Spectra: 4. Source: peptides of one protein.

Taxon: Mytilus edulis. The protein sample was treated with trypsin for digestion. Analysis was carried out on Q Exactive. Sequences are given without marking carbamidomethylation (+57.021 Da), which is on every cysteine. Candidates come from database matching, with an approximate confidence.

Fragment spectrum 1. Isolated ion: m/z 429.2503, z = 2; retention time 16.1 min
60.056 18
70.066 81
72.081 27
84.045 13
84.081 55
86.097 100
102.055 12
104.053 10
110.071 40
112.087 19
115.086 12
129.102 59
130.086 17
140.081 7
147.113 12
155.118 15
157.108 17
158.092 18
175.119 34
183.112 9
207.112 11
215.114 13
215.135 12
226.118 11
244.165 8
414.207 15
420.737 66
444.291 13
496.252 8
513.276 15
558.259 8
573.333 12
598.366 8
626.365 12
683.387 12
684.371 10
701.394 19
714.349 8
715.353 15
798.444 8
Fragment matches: imm. V = 72.081, imm. E-H2O = 84.045, imm. L/I = 86.097, imm. E = 102.055, imm. R-NH3 = 112.087, y1-H2O = 157.108, y1-NH3 = 158.092, y1 = 175.119, y2-NH3 = 215.114, b3 = 414.207, parent-NH3++ = 420.737, y4 = 444.291, b4-NH3 = 496.252, b4 = 513.276, y5 = 573.333, a5 = 598.366, b5 = 626.365, b6 = 683.387, y6-NH3 = 684.371, y6 = 701.394
Likeliest peptide: RQEVLGR
Match confidence: 99%
Competing matches: nothing close

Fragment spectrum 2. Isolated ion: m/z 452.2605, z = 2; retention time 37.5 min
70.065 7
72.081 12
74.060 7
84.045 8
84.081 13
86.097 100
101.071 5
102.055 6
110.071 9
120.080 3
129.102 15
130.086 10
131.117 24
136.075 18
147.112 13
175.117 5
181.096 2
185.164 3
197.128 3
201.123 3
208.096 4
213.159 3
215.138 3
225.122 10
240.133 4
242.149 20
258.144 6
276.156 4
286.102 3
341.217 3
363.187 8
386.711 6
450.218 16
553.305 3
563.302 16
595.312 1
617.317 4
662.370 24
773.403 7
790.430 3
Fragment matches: imm. V = 72.081, imm. E-H2O = 84.045, imm. K-NH3 = 84.081, imm. L/I = 86.097, imm. Q = 101.071, imm. E = 102.055, y1-H2O = 129.102, y1-NH3 = 130.086, y1 = 147.112, VL-CO internal = 185.164, LS internal = 201.123, VL internal = 213.159, b2-NH3 = 225.122, b2 = 242.149, y2-H2O = 258.144, y2 = 276.156, b3 = 341.217, y3 = 363.187, y7-H2O++ = 386.711, y4 = 450.218, y5 = 563.302, y6 = 662.370, y7-NH3 = 773.403, y7 = 790.430
Likeliest peptide: LQVLSSEK
Match confidence: 99%
Competing matches: nothing close

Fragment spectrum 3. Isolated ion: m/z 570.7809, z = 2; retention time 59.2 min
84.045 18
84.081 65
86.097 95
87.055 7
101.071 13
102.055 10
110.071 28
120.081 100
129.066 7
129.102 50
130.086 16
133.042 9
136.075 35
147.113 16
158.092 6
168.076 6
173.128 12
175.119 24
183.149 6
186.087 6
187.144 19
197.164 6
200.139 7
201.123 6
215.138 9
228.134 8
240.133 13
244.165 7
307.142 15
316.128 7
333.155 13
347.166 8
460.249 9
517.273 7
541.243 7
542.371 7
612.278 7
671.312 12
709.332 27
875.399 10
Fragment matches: imm. Q-NH3 = 84.045, imm. K-NH3 = 84.081, a1 = 101.071, imm. F = 120.081, y1-H2O = 129.102, y1-NH3 = 130.086, imm. C(cam) = 133.042, imm. Y = 136.075, y1 = 147.113, a2 = 158.092, b2-H2O = 168.076, b2 = 186.087, PAA internal = 240.133, y2 = 307.142, b3-NH3 = 316.128, b3 = 333.155, y4 = 541.243, y5 = 612.278, y6 = 709.332
Likeliest peptide: QGFVPAAYCK
Match confidence: 99%
Competing matches: nothing close

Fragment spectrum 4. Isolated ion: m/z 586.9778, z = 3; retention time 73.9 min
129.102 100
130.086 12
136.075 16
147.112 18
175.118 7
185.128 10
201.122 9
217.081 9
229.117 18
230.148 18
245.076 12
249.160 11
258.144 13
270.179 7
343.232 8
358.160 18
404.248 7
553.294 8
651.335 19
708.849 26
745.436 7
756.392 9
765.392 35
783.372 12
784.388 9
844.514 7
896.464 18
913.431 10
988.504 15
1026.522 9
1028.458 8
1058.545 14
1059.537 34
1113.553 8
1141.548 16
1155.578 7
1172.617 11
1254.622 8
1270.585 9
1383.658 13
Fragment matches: y1-H2O = 129.102, y1-NH3 = 130.086, y1 = 147.112, b2 = 230.148, y2-H2O = 258.144, b3 = 343.232, LDE internal = 358.160, y14+++ = 553.294, y11++ = 651.335, y12++ = 708.849, y13-H2O++ = 756.392, y13++ = 765.392, y8 = 988.504, y9 = 1059.537, y10 = 1172.617
Likeliest peptide: TKLDELANAREELEK
Match confidence: 99%
Competing matches: nothing close

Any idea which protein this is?
SPTA (MEDL_68691, A0A8S3VPY6).